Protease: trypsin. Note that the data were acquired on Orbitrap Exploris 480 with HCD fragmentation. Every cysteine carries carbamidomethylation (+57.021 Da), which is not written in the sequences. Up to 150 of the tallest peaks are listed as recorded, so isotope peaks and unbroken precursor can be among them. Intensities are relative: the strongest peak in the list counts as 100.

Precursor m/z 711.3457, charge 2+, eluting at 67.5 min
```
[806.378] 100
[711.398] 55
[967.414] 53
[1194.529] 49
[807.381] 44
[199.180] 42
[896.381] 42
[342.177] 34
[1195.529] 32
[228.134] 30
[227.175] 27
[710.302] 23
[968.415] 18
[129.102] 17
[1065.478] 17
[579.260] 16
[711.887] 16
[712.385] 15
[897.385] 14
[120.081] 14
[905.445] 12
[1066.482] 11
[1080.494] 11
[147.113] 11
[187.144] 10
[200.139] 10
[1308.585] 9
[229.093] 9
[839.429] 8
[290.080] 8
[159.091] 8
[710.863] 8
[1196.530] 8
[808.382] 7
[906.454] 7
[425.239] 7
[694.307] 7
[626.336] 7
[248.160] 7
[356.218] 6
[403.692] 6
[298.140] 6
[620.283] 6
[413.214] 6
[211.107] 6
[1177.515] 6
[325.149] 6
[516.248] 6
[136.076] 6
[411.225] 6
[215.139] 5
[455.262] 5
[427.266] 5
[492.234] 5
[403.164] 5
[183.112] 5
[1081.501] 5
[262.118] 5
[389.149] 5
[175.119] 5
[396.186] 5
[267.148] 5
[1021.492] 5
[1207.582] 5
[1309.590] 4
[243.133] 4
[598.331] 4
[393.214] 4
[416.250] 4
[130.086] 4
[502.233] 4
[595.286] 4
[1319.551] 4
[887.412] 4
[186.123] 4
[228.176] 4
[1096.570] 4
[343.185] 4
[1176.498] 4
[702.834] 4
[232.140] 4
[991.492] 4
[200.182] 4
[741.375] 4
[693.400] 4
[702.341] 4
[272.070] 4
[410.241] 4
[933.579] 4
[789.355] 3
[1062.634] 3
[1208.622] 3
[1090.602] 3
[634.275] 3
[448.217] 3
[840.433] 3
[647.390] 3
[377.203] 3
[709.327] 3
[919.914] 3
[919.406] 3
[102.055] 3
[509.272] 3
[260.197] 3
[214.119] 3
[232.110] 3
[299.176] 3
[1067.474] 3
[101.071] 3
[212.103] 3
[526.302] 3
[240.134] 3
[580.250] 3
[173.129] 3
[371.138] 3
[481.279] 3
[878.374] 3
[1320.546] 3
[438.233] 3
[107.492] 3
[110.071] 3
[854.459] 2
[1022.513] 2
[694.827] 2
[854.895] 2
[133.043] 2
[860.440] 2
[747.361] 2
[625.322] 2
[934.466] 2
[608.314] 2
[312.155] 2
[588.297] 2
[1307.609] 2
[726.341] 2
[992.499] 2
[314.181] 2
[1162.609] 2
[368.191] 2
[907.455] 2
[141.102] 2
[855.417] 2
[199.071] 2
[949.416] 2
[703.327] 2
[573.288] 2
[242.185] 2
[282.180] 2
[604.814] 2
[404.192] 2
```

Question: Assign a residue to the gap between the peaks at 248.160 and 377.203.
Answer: The separation is 129.043, consistent with glutamate (E) at residue mass 129.043.

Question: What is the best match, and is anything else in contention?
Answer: INNLAWMSDETK [good]

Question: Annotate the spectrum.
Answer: 102.06: imm. E, 129.10: y1-H2O, 130.09: y1-NH3, 147.11: y1, 159.09: imm. W, 200.14: a2, 211.11: b2-NH3, 228.13: b2, 248.16: y2, 314.18: a3, 325.15: b3-NH3, 342.18: b3, 377.20: y3, 413.21: internal NNLA, 427.27: a4, 438.23: b4-NH3, 455.26: b4, 492.23: y4, 509.27: b5-NH3, 526.30: b5, 579.26: y5, 702.34: precursor-H2O++, 702.83: precursor-NH3++, 878.37: y7-H2O, 896.38: y7, 897.39: y7 isotope, 949.42: y8-H2O, 967.41: y8, 968.42: y8 isotope, 1080.49: y9, 1081.50: y9 isotope, 1177.52: y10-NH3, 1308.59: y11, 1309.59: y11 isotope
Looks chimeric with: IIECVPNFSEGR [z=2] - 175.12: y1, 227.18: b2, 232.14: y2, 356.22: b3, 448.22: y4, 516.25: b4, 595.29: y5, 709.33: y6, 806.38: y7, 905.45: y8, 1065.48: y9, 1307.61: y11